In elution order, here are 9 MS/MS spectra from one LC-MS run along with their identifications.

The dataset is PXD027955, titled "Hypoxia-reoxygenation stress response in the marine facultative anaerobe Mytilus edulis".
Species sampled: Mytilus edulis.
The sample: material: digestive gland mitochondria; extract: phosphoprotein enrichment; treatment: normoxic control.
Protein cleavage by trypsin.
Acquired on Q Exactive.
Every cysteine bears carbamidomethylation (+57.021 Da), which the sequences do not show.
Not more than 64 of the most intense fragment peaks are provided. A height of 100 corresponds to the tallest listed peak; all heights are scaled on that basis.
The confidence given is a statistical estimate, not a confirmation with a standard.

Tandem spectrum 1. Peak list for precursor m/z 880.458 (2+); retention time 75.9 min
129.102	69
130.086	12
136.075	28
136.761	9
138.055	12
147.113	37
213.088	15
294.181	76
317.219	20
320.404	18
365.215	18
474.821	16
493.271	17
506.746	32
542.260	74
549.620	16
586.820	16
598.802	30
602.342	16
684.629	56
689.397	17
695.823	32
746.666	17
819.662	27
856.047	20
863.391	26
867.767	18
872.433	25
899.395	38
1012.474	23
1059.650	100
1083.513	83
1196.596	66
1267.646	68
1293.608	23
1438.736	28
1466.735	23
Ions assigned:
147.113	y1 +K
294.181	y2 +F
365.215	y3 +A
493.271	y4 +Q
899.395	b8
1012.474	b9 +I
506.746	b9++
1083.513	b10 +A
542.260	b10++
1196.596	b11 +L
598.802	b11++
1267.646	b12 +A
1466.735	b14 +QA
129.102	y1-H2O
130.086	y1-NH3
1438.736	a14
Assignment: NRQENEGAIALAQAFK (confidence 99%)
Modifications: none
Matched intensity: 57%
Protein's organism: Mytilus edulis
Residues the ladder does not order: N1-A8

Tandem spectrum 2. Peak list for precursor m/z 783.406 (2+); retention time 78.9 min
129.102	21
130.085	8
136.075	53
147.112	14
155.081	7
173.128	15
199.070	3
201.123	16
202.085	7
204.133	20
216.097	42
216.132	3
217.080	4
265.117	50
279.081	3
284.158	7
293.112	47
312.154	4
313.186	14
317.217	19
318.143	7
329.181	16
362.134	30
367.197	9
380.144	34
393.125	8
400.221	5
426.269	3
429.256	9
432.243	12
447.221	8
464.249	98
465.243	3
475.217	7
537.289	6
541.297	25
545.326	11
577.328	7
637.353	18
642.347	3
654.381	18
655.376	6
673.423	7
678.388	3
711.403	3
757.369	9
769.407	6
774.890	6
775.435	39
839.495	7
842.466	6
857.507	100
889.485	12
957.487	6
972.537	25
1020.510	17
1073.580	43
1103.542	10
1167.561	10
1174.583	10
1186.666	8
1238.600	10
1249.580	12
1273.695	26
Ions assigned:
147.112	y1 +K
204.133	y2 +G
317.217	y3 +L
432.243	y4 +D
545.326	y5 +L
673.423	y6 +K
857.507	y8 +PS
429.256	y8++
972.537	y9 +D
1073.580	y10 +T
537.289	y10++
1186.666	y11 +L
1273.695	y12 +S
637.353	y12++
293.112	b2 +YE
380.144	b3 +S
1249.580	b11
129.102	y1-H2O
130.085	y1-NH3
839.495	y8-H2O
362.134	b3-H2O
475.217	b4-H2O
265.117	a2
774.890	p-NH3++
173.128	internal SL-CO
199.070	internal ES-H2O
201.123	internal SL
216.132	internal SK
217.080	internal ES
313.186	internal PSK
426.269	internal PSKL
541.297	internal PSKLD
654.381	internal PSKLDL
136.075	imm. Y
Assignment: YESLTDPSKLDLGK (confidence 99%)
Modifications: none
Matched intensity: 64%
Protein's organism: Mytilus edulis
Residues the ladder does not order: Y1-E2, P7-S8
Probably mixed in: TNLAM(ox)MNPTLPGYK, charge 2, m/z 783.88; its peaks: b2 216.097, b3 329.181, y3 367.197, b4 400.221, y4 464.249, y5 577.328, y7 775.435, y9 1020.510

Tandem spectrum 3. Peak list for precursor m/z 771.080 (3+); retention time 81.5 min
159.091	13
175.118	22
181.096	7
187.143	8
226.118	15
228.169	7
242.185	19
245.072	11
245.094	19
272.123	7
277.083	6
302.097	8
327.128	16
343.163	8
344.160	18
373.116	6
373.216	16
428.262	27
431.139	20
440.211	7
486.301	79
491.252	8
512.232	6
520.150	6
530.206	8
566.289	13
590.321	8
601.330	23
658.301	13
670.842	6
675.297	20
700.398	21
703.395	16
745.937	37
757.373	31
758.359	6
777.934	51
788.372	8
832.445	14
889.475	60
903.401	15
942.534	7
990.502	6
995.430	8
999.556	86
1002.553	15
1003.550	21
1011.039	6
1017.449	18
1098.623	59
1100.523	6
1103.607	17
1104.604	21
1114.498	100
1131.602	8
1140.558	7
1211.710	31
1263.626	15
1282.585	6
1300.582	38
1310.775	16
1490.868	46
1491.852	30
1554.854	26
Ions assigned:
175.118	y1 +R
373.216	y3 +PT
486.301	y4 +L
601.330	y5 +D
700.398	y6 +V
942.534	y8 +NK
999.556	y9 +G
1098.623	y10 +V
1211.710	y11 +L
1310.775	y12 +V
1554.854	y14 +PM(ox)
777.934	y14++
228.169	b2 +VK
658.301	b6
757.373	b7 +V
1100.523	b10 +PM(ox)V
1490.868	y14-CH4SO
745.937	y14-CH4SO++
512.232	b5-NH3
302.097	internal DAD
344.160	internal VPM(ox)
431.139	internal DADE
Assignment: VKDADEVPM(ox)VLVGNKVDLPTR (confidence 99%)
Modifications: oxidation on M9
Matched intensity: 48%
Residues the ladder does not order: V1-K2, D3-E6, P8-M9, N14-K15, P19-T20

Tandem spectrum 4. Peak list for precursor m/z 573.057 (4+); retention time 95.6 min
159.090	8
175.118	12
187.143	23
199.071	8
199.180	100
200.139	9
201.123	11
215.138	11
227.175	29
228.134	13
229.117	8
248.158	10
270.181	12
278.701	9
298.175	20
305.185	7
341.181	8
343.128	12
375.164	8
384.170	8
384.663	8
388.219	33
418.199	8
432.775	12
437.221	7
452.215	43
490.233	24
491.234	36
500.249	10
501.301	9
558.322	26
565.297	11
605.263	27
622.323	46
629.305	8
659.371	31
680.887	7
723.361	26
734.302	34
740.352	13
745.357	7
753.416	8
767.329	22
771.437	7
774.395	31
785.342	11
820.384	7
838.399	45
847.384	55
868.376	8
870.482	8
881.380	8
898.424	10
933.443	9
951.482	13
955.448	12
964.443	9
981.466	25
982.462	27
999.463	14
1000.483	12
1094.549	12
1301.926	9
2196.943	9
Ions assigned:
248.158	y2 +TK
452.215	y4 +GM(ox)
565.297	y5 +I
622.323	y6 +G
723.361	y7 +T
838.399	y8 +D
951.482	y9 +I
227.175	b2 +II
388.219	y4-CH4SO
501.301	y5-CH4SO
558.322	y6-CH4SO
659.371	y7-CH4SO
774.395	y8-CH4SO
820.384	y8-H2O
199.180	a2
228.134	internal GIG
341.181	internal PDK
Assignment: IIPDKDNNTLTIIDTGIGM(ox)TK (confidence 90%)
Modifications: oxidation on M19
Matched intensity: 43%
Protein's organism: Mytilus edulis
Residues the ladder does not order: P3-I12, G18-M19, T20-K21

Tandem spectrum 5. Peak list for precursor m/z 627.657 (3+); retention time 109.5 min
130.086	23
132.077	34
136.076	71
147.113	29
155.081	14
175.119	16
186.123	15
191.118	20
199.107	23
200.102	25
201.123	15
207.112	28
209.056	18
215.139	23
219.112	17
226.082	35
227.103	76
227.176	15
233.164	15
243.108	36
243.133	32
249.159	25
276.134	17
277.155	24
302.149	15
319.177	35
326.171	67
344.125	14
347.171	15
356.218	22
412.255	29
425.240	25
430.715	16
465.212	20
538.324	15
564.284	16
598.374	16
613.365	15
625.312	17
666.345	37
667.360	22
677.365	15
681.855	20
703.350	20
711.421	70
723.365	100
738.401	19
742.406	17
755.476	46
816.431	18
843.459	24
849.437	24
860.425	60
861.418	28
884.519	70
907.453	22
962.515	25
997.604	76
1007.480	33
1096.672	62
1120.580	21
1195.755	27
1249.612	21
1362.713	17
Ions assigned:
147.113	y1 +K
666.345	y6
723.365	y7 +G
860.425	y8 +H
430.715	y8++
1120.580	y10 +LF
1249.612	y11 +E
625.312	y11++
1362.713	y12 +L
681.855	y12++
738.401	y13++ +L
243.108	b2 +NQ
130.086	y1-NH3
277.155	y2-NH3
226.082	b2-NH3
356.218	internal LLE
136.076	imm. Y
Assignment: NQYLLELFHGPTSSFK (confidence 99%)
Modifications: none
Matched intensity: 30%
Protein's organism: Mytilus edulis
Residues the ladder does not order: N1-Q2, L7-F8, P11-F15
Probably mixed in: AGAFIPEVVLEKPELIR, charge 3, m/z 627.70; its peaks: y1 175.119, b3 200.102, b4 347.171, y6 755.476, y7 884.519, y8 997.604, y9 1096.672

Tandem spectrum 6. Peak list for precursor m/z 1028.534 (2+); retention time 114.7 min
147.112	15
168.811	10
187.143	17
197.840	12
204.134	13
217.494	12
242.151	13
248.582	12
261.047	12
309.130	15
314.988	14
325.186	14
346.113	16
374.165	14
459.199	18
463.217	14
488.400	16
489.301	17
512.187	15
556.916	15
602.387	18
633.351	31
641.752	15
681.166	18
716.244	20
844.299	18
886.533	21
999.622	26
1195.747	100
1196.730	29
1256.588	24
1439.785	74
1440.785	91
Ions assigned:
147.112	y1 +K
204.134	y2 +G
489.301	y5 +TAL
602.387	y6 +I
886.533	y9 +GQV
999.622	y10 +I
1195.747	y12 +PV
459.199	b5
716.244	b7-NH3
844.299	b8-NH3
242.151	internal ALG
325.186	internal QPV
Assignment: GLCGACNQPVIGQVITALGK (confidence 90%)
Modifications: only the fixed ones
Matched intensity: 38%
Protein's organism: Mytilus edulis
Residues the ladder does not order: G1-A5, C6-Q8, P9-V10, G12-V14, T16-L18

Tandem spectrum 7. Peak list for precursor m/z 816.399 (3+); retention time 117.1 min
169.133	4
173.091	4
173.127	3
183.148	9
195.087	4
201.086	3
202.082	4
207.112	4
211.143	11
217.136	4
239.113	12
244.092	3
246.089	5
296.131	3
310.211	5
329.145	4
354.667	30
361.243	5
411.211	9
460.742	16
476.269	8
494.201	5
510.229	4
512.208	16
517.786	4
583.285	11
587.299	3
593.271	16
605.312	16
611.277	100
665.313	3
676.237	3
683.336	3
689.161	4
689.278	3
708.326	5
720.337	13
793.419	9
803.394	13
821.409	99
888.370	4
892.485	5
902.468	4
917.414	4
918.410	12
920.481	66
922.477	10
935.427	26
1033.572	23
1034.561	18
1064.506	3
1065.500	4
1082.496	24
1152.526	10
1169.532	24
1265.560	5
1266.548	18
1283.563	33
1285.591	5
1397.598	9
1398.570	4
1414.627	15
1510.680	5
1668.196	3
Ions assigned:
361.243	y3 +TLK
476.269	y4 +D
605.312	y5 +E
720.337	y6 +D
935.427	y8 +NT
1082.496	y9 +F
1169.532	y10 +S
1283.563	y11 +N
1414.627	y12 +M
239.113	b2 +TH
296.131	b3 +G
512.208	b5 +TD
611.277	b6 +V
708.326	b7 +P
354.667	b7++
821.409	b8 +L
411.211	b8++
920.481	b9 +V
460.742	b9++
1033.572	b10 +L
683.336	b13++ +MNS
587.299	y5-H2O
917.414	y8-H2O
918.410	y8-NH3
1265.560	y11-H2O
1266.548	y11-NH3
1397.598	y12-NH3
1510.680	y13-NH3
494.201	b5-H2O
593.271	b6-H2O
803.394	b8-H2O
902.468	b9-H2O
583.285	a6
793.419	a8
892.485	a9
183.148	internal PL-CO
195.087	internal HG
202.082	internal NS
211.143	internal PL
246.089	internal MN
310.211	internal VPL
Assignment: THGTDVPLVLMNSFNTDEDTLK (confidence 99%)
Modifications: none
Matched intensity: 86%
Protein's organism: Mytilus edulis
Residues the ladder does not order: T1-H2, T4-D5, N15-T16, T20-K22

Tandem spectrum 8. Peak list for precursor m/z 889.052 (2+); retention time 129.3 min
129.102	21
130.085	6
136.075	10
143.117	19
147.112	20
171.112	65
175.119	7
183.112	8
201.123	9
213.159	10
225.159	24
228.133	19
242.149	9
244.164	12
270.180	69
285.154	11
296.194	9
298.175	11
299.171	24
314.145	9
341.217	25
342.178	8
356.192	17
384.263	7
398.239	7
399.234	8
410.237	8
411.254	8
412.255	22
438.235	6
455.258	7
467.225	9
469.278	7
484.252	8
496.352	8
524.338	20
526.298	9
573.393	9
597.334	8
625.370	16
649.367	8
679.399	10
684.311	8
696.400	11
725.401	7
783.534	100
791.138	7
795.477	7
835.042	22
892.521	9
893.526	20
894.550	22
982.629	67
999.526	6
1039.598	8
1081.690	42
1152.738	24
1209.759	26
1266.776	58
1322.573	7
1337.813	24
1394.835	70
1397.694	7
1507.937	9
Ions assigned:
147.112	y1 +K
573.393	y5
783.534	y7 +PL
982.629	y9 +AQ
1081.690	y10 +V
1152.738	y11 +A
1209.759	y12 +G
1266.776	y13 +G
1337.813	y14 +A
1394.835	y15 +G
1507.937	y16 +L
171.112	b2 +VA
270.180	b3 +V
625.370	b8
696.400	b9 +A
795.477	b10 +V
129.102	y1-H2O
130.085	y1-NH3
894.550	y8-NH3
143.117	a2
183.112	internal LS-H2O
201.123	internal LS
213.159	internal VL
228.133	internal GAV
242.149	internal LGA
285.154	internal GGAV
298.175	internal PLS
299.171	internal VAQ
341.217	internal AVLG
410.237	internal AQPL
Assignment: VAVLGAGGAVAQPLSLLLK (confidence 99%)
Modifications: none
Matched intensity: 70%
Residues the ladder does not order: V1-A2, A11-Q12, P13-L14, S15-L18

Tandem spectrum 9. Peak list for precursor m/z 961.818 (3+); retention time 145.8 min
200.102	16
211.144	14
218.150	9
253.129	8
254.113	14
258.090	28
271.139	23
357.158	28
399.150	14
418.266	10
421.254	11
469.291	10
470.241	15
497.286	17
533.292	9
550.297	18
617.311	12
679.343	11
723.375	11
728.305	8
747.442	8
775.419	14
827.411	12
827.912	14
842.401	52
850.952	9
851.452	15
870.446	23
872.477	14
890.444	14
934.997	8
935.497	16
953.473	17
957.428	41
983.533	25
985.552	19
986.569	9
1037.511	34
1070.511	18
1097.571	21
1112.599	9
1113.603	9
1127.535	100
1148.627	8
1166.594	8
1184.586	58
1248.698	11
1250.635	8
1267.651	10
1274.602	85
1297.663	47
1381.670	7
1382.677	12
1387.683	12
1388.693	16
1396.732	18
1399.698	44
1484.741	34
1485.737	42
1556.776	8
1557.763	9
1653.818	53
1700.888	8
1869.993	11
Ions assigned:
421.254	y3 +FVR
550.297	y4 +E
679.343	y5 +E
842.401	y6 +Y
957.428	y7 +D
1070.511	y8 +L
1127.535	y9 +G
1274.602	y10 +F
1387.683	y11 +L
1484.741	y12 +P
497.286	b4
723.375	b6 +PE
870.446	b7 +F
983.533	b8 +L
1097.571	b9 +N
1399.698	b12 +STN
1166.594	b10-H2O
1267.651	b11-H2O
1382.677	b12-NH3
469.291	a4
211.144	internal PL
1388.693	y11 isotope
1485.737	y12 isotope
Assignment: VIFHPEFLNSTNPLFGLDYEEFVR (confidence 99%)
Modifications: none
Matched intensity: 49%
Protein's organism: Mytilus edulis
Residues the ladder does not order: V1-H4, P5-E6, S10-N12, F22-R24
Probably mixed in: KGSITSVQAIYVPADDLTDPAPATTFAHLDATTVLSR, charge 4, m/z 961.50; its peaks: b9 872.477, y10 1112.599, b11 1148.627, y16 1700.888